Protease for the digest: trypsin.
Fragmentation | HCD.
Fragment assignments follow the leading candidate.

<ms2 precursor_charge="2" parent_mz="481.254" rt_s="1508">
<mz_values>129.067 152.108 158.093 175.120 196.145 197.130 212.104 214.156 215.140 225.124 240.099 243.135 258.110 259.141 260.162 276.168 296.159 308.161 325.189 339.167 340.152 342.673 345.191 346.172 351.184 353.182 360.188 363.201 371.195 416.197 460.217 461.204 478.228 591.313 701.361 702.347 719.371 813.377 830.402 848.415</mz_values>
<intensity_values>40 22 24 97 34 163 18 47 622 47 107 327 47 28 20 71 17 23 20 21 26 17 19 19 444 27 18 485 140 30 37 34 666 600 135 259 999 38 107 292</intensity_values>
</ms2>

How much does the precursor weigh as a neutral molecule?
(m/z − 1.00728) × 2 = 960.493 Da.

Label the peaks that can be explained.
y1 +R: 175.12
y2 +T: 276.17
y3 +S: 363.20
y4 +N[+0.9840]: 478.23
y5 +I: 591.31
y5^2+: 296.16
y6 +Q: 719.37
y6^2+: 360.19
y7 +E: 848.42
b2 +LE: 243.14
b3 +Q: 371.20
y1-NH3: 158.09
y2-NH3: 259.14
y3-H2O: 345.19
y3-NH3: 346.17
y4-H2O: 460.22
y4-NH3: 461.20
y6-H2O: 701.36
y6-NH3: 702.35
y6-H2O^2+: 351.18
y7-H2O: 830.40
y7-NH3^2+: 416.20
b2-H2O: 225.12
b3-H2O: 353.18
a2: 215.14
internal EQ-H2O: 240.10
internal EQ: 258.11

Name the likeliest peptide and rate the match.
{"LEQIN[+0.9840]STR": "very high"}

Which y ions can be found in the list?
y1, y2, y3, y4, y5, y6 and y7.

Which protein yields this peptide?
Cyclin-J-like protein (CCNJL, Q8IV13), residues 154 to 161.